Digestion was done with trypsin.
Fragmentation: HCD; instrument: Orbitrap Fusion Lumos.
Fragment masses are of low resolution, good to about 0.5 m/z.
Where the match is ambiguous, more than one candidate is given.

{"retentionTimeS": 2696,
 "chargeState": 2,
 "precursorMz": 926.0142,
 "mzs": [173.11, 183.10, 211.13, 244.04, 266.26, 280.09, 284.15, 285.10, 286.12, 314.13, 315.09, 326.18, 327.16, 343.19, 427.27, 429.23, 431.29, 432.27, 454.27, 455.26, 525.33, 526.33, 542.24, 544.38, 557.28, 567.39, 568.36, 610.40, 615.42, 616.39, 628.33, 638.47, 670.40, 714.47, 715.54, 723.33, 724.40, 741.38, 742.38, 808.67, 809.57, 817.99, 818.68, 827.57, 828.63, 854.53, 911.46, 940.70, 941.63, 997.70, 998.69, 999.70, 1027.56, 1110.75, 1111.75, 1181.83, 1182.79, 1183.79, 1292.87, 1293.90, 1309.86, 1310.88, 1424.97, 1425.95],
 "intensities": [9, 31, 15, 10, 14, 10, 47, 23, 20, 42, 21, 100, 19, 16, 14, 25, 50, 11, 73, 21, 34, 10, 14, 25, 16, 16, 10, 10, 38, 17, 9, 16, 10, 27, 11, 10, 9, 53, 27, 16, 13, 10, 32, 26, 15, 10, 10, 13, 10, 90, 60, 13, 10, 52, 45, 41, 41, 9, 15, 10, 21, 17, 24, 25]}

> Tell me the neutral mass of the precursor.
By the relation M = (m/z − 1.00728) × 2, M is 1850.014 Da.

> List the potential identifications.
(+42.01)-ACPLDQAIGLLVAIFHK (secure, 99%)

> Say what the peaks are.
y2-H2O 266.26 | y2 284.15 | b3 314.13 | b4 427.27 | y3 431.29 | y3 13C 432.27 | b5 542.24 | y4 544.38 | y5 615.42 | y5 13C 616.39 | b6 670.40 | y6 714.47 | y6 13C 715.54 | b7-H2O 723.33 | b7 741.38 | b7 13C 742.38 | y15^2+ 817.99 | y7 827.57 | y7 13C 828.63 | b8 854.53 | b9 911.46 | y8 940.70 | y8 13C 941.63 | y9 997.70 | y9 13C 998.69 | y10 1110.75 | y10 13C 1111.75 | y11 1181.83 | y12-NH3 1292.87 | y12-NH3 13C 1293.90 | y12 1309.86 | y12 13C 1310.88 | y13 1424.97 | y13 13C 1425.95

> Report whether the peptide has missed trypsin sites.
No.

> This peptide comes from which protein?
Protein S100-A6 (S100a6, P14069), residues 2 to 18.

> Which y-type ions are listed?
y2, y3, y4, y5, y6, y7, y8, y9, y10, y11, y12, y13 and y15.